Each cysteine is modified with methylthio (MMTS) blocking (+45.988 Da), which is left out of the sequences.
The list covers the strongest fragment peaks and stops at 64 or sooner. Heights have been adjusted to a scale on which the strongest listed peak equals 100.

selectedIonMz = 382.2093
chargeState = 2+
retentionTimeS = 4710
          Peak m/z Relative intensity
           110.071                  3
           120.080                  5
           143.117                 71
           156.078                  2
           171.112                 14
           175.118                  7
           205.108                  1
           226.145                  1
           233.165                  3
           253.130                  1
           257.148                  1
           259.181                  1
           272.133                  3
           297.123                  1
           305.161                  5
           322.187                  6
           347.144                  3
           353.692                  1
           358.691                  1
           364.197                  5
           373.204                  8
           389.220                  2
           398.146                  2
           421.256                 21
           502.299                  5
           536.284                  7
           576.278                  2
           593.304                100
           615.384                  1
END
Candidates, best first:
  GLGDVFR, confident, 99%
Modifications: none
Molecular formula: C34H54N10O10
Residues whose order the peaks leave open: none
Matched peaks:
593.304  y5
143.117  a2
421.256  y3
171.112  b2
373.204  prec-H2O 2+
536.284  y4
175.118  y1
322.187  y2
120.080  immonium F
305.161  y2-NH3
576.278  y5-NH3
353.692  y6 2+

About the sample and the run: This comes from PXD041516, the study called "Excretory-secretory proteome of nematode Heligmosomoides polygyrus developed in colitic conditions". Organism of origin: Heligmosomoides polygyrus bakeri. Sample details: material: excretory-secretory products; time: L4 stage (6 days post infection). Digestion: trypsin. Instrument for these spectra: LTQ Orbitrap Elite.